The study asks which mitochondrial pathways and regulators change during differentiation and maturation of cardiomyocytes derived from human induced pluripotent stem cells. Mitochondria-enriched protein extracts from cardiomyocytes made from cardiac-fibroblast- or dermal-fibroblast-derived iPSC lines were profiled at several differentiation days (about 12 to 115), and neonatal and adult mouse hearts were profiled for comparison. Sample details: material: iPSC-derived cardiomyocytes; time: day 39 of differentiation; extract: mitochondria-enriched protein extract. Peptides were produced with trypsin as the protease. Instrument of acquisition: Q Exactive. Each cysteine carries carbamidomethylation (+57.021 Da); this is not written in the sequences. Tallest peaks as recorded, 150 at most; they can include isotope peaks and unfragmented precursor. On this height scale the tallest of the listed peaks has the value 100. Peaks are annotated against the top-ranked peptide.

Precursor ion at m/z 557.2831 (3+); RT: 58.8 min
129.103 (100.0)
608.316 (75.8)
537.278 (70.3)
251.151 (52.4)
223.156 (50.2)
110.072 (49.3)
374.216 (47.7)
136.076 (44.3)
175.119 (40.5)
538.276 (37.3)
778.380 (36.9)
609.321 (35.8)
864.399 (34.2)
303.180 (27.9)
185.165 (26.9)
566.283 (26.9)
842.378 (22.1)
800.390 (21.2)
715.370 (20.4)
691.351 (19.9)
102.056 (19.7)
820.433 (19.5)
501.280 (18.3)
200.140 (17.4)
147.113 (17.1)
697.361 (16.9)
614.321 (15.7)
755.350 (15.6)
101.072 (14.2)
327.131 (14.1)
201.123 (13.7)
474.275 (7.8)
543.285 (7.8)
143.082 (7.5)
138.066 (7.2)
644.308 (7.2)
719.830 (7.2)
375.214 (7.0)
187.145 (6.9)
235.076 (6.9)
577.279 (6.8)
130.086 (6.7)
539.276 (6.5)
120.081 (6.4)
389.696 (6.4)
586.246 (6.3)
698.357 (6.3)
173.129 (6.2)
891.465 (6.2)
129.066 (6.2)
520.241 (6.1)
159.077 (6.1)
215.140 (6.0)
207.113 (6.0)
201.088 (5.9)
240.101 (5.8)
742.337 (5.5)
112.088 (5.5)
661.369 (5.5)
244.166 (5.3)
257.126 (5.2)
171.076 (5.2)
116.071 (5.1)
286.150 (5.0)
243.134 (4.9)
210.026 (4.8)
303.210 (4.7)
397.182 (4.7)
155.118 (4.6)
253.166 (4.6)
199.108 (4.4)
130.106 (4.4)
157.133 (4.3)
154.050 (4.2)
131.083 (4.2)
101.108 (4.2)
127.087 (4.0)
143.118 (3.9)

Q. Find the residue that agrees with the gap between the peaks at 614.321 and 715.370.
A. The residue matching the gap of 101.049 is threonine (T), residue mass 101.048.

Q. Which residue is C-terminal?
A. Arginine (R).

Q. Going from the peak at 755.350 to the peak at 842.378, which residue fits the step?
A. The observed gap, 87.028, agrees with the residue mass of serine (S), 87.032.

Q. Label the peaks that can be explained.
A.
y1: 175.119
y3: 303.180
y4: 374.216
y5: 537.278
y6: 608.316
y7: 755.350
y8: 842.378
b2: 200.140
b7: 543.285
b8: 614.321
b9: 715.370
y3-NH3: 286.150
y7-CH4SO: 691.351
y8-CH4SO: 778.380
y9-CH4SO: 891.465
y10-NH3²⁺: 520.241
b3-H2O: 253.166
b3-H2O²⁺: 127.087
b9-H2O: 697.361
int AGAG: 257.126
Imm-K: 101.108
Imm-R-NH3: 112.088
Imm-Y: 136.076
y5+i: 538.276
y5+2i: 539.276
y6+i: 609.321

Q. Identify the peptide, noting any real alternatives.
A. {"AKAGAGSATLSM[Oxidation]AYAGAR": "99%"}

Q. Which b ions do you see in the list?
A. b2, b7, b8 and b9.